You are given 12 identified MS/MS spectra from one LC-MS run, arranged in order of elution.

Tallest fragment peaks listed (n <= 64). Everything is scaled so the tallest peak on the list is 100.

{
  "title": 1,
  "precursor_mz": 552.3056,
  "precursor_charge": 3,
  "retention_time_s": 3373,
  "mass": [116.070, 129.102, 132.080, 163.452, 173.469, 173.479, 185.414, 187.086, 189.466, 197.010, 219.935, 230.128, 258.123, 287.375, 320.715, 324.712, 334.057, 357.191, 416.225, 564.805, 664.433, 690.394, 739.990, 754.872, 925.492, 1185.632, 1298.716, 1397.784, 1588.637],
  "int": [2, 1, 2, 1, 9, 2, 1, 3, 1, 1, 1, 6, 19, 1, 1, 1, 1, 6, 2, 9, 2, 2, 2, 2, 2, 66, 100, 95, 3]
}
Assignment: AWVIGSVVARAEGSPR
Confidence in the match: high
Calculated monoisotopic mass: 1653.8951 Da
Matched intensity: 89%
Marked peaks: y4 416.225, y11^2+ 564.805, y12 1185.632, y13 1298.716, y14 1397.784, b2 258.123, b3 357.191, y9-17 925.492, y14-18^2+ 690.394, a2 230.128

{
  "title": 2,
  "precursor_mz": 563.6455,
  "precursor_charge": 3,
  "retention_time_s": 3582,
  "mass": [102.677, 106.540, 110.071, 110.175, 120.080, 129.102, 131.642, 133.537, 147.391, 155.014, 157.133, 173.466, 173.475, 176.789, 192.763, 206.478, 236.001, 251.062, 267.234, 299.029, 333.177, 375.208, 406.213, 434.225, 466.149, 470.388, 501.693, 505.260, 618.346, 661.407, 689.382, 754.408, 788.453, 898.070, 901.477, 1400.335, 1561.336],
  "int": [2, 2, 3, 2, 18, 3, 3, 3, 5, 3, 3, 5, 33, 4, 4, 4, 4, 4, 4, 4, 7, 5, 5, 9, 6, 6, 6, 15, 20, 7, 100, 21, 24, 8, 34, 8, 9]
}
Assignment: VPKTVDNFVALATGEK
Confidence in the match: high
Calculated monoisotopic mass: 1687.9145 Da
Matched intensity: 62%
Marked peaks: y3 333.177, y4 434.225, y5 505.260, y6 618.346, y7 689.382, y8 788.453, b7 754.408, b8 901.477, y1-18 129.102, immonium F 120.080

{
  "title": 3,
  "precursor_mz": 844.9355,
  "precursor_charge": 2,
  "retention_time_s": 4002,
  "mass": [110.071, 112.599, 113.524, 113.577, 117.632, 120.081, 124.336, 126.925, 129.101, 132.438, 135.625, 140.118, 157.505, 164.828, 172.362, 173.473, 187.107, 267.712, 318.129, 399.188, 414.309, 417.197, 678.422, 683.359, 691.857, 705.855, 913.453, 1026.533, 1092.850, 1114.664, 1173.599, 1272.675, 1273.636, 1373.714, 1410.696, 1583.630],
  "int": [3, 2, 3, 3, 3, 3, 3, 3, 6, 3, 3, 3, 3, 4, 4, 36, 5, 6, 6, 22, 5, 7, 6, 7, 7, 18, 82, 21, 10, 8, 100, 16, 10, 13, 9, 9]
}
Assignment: VSETVFLPREDHLF
Confidence in the match: very high
Calculated monoisotopic mass: 1687.8570 Da
Matched intensity: 70%
Marked peaks: y7 913.453, y8 1026.533, y9 1173.599, y10 1272.675, y11 1373.714, b2 187.107, b4 417.197, b11 1273.636, b12 1410.696, b12^2+ 705.855, b4-18 399.188, int. SET 318.129, immonium H 110.071, immonium F 120.081

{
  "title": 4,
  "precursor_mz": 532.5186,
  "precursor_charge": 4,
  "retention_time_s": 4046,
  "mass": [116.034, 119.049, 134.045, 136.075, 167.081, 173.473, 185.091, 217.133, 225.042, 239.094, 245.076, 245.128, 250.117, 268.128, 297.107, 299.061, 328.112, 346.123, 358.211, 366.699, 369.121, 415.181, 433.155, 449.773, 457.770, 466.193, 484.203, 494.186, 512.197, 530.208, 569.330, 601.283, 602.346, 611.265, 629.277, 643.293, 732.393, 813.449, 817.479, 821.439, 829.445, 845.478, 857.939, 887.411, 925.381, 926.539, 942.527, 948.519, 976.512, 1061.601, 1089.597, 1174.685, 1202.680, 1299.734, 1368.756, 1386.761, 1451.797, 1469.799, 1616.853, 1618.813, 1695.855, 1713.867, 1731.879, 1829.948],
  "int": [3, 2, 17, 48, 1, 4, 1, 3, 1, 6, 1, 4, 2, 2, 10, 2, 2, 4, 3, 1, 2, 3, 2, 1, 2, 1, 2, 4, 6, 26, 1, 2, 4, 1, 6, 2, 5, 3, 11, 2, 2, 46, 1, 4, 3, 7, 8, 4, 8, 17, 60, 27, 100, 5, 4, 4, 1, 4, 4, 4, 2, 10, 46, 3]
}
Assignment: RKFHYLPFLPSTEDVYD
Confidence in the match: very high
Calculated monoisotopic mass: 2126.0473 Da
Matched intensity: 85%
Marked peaks: y1 134.045, y2 297.107, y8 925.381, b4 569.330, b5 732.393, b5^2+ 366.699, b6 845.478, b7 942.527, b8 1089.597, b9 1202.680, b10 1299.734, b11 1386.761, b13 1616.853, b14 1731.879, y1-18 116.034, b11-18 1368.756, b12-18 1469.799, b14-18 1713.867, b14-17^2+ 857.939, a6 817.479, a8 1061.601, a9 1174.685, int. PS-18 167.081, int. PS 185.091, int. PF-28 217.133, int. ED 245.076, int. PF 245.128, int. TED-18 328.112, int. TED 346.123, int. LPF 358.211, int. PSTE 415.181, int. STED 433.155, int. PSTED 530.208, int. PSTEDV 629.277, immonium Y 136.075

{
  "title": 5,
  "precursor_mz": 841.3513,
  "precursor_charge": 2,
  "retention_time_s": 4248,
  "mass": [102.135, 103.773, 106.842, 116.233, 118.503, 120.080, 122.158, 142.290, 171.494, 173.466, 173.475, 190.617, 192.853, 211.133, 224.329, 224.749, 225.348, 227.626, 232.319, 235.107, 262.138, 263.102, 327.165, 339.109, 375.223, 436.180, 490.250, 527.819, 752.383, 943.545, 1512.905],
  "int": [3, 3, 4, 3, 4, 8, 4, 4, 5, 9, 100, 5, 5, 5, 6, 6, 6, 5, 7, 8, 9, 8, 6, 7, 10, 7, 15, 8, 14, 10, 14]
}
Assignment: FDEDEM(ox)FYVDLDK
Confidence in the match: high
Calculated monoisotopic mass: 1680.6865 Da
Matched intensity: 23%
Marked peaks: y2 262.138, y3 375.223, y4 490.250, y6 752.383, b2 263.102, a2 235.107, immonium F 120.080

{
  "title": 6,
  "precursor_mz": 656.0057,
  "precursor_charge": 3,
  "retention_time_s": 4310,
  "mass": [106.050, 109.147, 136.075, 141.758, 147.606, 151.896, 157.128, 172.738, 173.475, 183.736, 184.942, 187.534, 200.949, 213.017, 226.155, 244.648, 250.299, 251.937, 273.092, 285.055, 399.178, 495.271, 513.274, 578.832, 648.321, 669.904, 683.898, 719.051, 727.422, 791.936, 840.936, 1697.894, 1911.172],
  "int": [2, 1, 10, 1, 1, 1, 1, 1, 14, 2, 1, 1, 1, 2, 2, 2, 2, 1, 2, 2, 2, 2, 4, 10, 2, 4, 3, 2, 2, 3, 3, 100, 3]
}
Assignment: RIQDLNRIFPLSEDYS
Confidence in the match: high
Calculated monoisotopic mass: 1964.9956 Da
Matched intensity: 73%
Marked peaks: y1 106.050, b4 513.274, b9^2+ 578.832, b11^2+ 683.898, b12^2+ 727.422, b13^2+ 791.936, b14 1697.894, b4-18 495.271, b14-17^2+ 840.936, immonium Y 136.075

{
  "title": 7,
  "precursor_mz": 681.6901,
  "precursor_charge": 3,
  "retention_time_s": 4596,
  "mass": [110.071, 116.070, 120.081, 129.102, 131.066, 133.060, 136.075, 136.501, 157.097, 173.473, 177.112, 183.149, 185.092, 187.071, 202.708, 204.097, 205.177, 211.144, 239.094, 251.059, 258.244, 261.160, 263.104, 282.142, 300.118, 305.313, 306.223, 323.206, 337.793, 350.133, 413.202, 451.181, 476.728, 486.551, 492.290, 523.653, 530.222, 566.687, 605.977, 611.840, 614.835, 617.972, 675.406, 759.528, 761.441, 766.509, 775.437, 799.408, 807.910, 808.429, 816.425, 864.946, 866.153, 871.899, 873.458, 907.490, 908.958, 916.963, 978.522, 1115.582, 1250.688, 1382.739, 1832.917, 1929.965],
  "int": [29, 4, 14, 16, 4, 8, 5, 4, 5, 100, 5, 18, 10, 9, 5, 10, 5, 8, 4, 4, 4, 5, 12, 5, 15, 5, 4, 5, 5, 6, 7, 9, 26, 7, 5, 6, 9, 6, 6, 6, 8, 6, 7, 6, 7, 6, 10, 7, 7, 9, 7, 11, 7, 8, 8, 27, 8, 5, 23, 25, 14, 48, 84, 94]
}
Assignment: LPSDFTPAVHASLDKFLAN
Confidence in the match: very high
Calculated monoisotopic mass: 2042.0473 Da
Matched intensity: 54%
Marked peaks: y1 133.060, y2 204.097, y8 907.490, y9 978.522, y10 1115.582, y13 1382.739, y17 1832.917, y17^2+ 916.963, y18 1929.965, b2 211.144, b4 413.202, y2-17 187.071, a2 183.149, int. PS-28 157.097, int. PS 185.092, int. FL 261.160, int. DF 263.104, int. PSD 300.118, int. SDF 350.133, int. SDFT 451.181, immonium H 110.071, immonium F 120.081

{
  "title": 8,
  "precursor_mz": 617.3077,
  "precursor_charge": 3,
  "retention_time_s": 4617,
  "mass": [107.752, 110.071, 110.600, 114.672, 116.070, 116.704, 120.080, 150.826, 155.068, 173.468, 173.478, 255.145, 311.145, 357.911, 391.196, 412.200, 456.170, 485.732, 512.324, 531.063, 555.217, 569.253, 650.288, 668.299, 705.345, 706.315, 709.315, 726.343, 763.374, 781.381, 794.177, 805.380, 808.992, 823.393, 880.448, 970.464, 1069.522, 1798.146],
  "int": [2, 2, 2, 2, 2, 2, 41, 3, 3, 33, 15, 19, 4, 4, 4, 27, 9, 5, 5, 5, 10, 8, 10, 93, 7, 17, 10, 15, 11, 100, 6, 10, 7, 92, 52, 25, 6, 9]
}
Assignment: DHGSTGILVFPNEDLHV
Confidence in the match: high
Calculated monoisotopic mass: 1848.9006 Da
Matched intensity: 84%
Marked peaks: y2 255.145, y6 726.343, y7 823.393, y7^2+ 412.200, y8 970.464, y8^2+ 485.732, y9 1069.522, b6 555.217, b7 668.299, b8 781.381, b8^2+ 391.196, b9 880.448, y6-17 709.315, y7-18 805.380, b7-18 650.288, b8-18 763.374, int. PNED 456.170, int. PNEDL 569.253, int. PNEDLH 706.315, immonium H 110.071, immonium F 120.080

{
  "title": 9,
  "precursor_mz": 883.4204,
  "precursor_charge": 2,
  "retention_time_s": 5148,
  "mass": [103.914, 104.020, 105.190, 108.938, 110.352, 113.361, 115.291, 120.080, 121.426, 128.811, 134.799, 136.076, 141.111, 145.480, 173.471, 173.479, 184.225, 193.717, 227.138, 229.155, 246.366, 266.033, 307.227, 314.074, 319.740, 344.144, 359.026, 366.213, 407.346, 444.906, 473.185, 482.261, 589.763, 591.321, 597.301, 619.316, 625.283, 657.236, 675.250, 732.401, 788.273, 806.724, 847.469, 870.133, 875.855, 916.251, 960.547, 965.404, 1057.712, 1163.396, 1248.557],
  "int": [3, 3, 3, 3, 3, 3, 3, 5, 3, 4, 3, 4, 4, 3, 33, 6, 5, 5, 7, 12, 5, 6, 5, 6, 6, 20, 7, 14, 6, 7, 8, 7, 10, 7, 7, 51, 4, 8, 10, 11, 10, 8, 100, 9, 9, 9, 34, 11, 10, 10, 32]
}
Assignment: DDLEDSMIGPEVVHPL
Confidence in the match: high
Calculated monoisotopic mass: 1764.8240 Da
Matched intensity: 39%
Marked peaks: y2 229.155, y3 366.213, y8 847.469, y9 960.547, b3 344.144, b4 473.185, b6 675.250, b6-18 657.236, b7-18 788.273

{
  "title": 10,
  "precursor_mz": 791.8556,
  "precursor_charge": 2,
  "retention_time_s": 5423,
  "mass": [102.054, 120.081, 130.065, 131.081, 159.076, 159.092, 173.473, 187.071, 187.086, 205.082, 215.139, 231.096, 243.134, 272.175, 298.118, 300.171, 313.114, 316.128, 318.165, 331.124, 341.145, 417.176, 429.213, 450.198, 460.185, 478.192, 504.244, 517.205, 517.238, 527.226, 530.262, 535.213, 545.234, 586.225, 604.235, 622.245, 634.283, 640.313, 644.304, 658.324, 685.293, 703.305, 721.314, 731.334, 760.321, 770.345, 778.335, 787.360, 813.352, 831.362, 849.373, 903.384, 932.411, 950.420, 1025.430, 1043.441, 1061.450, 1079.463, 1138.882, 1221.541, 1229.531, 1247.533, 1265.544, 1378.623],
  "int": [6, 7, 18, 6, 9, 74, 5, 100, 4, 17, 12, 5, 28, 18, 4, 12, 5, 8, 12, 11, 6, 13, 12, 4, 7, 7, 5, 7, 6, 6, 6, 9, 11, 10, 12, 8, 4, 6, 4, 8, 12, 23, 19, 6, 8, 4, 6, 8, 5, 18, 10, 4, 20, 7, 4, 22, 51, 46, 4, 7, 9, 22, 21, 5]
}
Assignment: SAGDFGSVGATEWLEG
Confidence in the match: very high
Calculated monoisotopic mass: 1581.6947 Da
Matched intensity: 81%
Marked peaks: y2 205.082, y3 318.165, y4 504.244, b2 159.076, b4 331.124, b5 478.192, b6 535.213, b7 622.245, b8 721.314, b9 778.335, b10 849.373, b11 950.420, b12 1079.463, b13 1265.544, b14 1378.623, y2-18 187.071, y7-18 787.360, b4-18 313.114, b5-18 460.185, b6-18 517.205, b7-18 604.235, b8-18 703.305, b9-18 760.321, b10-18 831.362, b11-18 932.411, b12-18 1061.450, b13-18 1247.533, a2 131.081, a5 450.198, int. LE-28 215.139, int. TE 231.096, int. LE 243.134, int. WL-28 272.175, int. EW-18 298.118, int. WL 300.171, int. EW 316.128, int. TEW 417.176, int. EWL 429.213, int. TEWL 530.262, immonium E 102.054, immonium F 120.081, immonium W 159.092

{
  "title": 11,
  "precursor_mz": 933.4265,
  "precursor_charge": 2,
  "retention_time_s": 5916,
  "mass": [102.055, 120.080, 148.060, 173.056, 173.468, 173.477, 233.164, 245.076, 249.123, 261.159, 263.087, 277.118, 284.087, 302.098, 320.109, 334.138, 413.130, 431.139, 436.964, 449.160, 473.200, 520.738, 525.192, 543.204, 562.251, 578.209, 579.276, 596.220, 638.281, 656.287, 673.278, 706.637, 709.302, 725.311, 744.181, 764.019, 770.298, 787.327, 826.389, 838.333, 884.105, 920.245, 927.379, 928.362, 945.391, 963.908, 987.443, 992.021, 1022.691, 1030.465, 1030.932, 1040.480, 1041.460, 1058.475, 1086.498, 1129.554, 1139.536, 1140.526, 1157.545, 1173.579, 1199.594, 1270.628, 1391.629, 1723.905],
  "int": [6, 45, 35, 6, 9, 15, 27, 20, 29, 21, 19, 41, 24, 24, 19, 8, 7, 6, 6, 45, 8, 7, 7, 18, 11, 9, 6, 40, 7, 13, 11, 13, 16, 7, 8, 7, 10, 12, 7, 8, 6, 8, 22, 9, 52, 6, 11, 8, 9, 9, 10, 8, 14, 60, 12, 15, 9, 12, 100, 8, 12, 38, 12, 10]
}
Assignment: APFSPDENSLVLFEGDE
Confidence in the match: very high
Calculated monoisotopic mass: 1864.8367 Da
Matched intensity: 68%
Marked peaks: y1 148.060, y2 263.087, y3 320.109, y5 596.220, y6 709.302, b9 945.391, b10 1058.475, b11 1157.545, b12 1270.628, y2-18 245.076, y3-18 302.098, y4-18 431.139, y5-18 578.209, b9-18 927.379, b9-17 928.362, b10-17 1041.460, b11-18 1139.536, b11-17 1140.526, a11 1129.554, int. GD 173.056, int. LF-28 233.164, int. FE-28 249.123, int. LF 261.159, int. FE 277.118, int. FEG 334.138, int. PDENS 543.204, int. PDENSL 656.287, int. PFSPDE 673.278, immonium E 102.055, immonium F 120.080

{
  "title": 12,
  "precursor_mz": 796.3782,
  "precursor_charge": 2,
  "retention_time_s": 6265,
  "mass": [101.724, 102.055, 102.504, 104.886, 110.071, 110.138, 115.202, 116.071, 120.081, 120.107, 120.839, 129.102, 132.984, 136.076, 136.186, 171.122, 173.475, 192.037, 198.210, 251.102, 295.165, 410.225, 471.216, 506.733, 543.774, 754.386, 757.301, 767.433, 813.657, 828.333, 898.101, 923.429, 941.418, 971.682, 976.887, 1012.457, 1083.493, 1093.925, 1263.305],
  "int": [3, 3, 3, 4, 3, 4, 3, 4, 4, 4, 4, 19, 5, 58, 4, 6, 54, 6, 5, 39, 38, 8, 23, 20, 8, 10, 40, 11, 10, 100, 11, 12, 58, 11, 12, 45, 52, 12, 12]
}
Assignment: DPDTEQAALAAVDYI
Confidence in the match: high
Calculated monoisotopic mass: 1590.7413 Da
Matched intensity: 54%
Marked peaks: y2 295.165, b7 757.301, b8 828.333, b9 941.418, b10 1012.457, b11 1083.493, immonium E 102.055, immonium Y 136.076

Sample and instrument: The biological source of the sample is Homo sapiens. Peptides presented by HLA-DQ8 were immunopurified from one EBV-transformed B lymphoblastoid cell line to identify linear, spliced and modified peptides. The design is a single sample split into HPLC fractions, with no comparison between conditions. Sample conditions: material: B lymphoblastoid cells (EBV-transformed), HLA-DQ8 immunopurified peptides; extract: anti-HLA-DQ immunoaffinity, acid elution. The spectra come from peptides that were not subjected to protease digestion. Note that the instrument was Orbitrap Fusion.